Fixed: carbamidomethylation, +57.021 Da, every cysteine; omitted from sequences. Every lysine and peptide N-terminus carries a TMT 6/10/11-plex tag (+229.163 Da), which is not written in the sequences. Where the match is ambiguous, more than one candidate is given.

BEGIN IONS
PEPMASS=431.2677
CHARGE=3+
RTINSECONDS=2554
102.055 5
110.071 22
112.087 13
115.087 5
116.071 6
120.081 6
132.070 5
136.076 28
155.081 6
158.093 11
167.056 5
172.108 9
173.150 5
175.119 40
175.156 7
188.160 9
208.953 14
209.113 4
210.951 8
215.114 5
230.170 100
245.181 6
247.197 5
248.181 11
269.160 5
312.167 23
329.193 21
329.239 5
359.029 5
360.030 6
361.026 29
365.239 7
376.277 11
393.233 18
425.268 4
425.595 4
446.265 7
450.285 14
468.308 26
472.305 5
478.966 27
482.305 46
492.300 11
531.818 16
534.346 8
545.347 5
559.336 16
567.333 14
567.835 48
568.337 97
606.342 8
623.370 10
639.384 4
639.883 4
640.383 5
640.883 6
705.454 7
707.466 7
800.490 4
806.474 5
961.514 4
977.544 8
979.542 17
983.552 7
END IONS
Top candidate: YVNKPGR (confidence 95%)
Modified residues: only the fixed ones
Elemental formula: C53[13C]8H100N14[15N]2O14
Calculated mass: 1290.7814 Da
Explained intensity: 41%
Backbone bonds with an ion: 5 of 6
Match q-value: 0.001
From protein: Histidine-rich glycoprotein (FETUB, A0A8C0NY37)
Taxon: Canis lupus
Order taken from the database: P5-G6
Matched peaks:
230.170	tag ion
482.305	b4++
175.119	y1
136.076	imm. Y
312.167	y3-NH3
329.193	y3
393.233	b1
559.336	b6++
450.285	y6++
112.087	imm. R-NH3
158.093	y1-NH3
492.300	b2
606.342	b3
365.239	a1
215.114	y2-NH3
800.490	y5
425.595	precursor-NH3+++
425.268	precursor-H2O+++

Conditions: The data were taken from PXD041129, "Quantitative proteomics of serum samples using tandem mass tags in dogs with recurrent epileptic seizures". Organism of origin: Canis lupus. Sample conditions: material: serum. Enzymatic digestion was performed using trypsin. These spectra were measured on Q Exactive.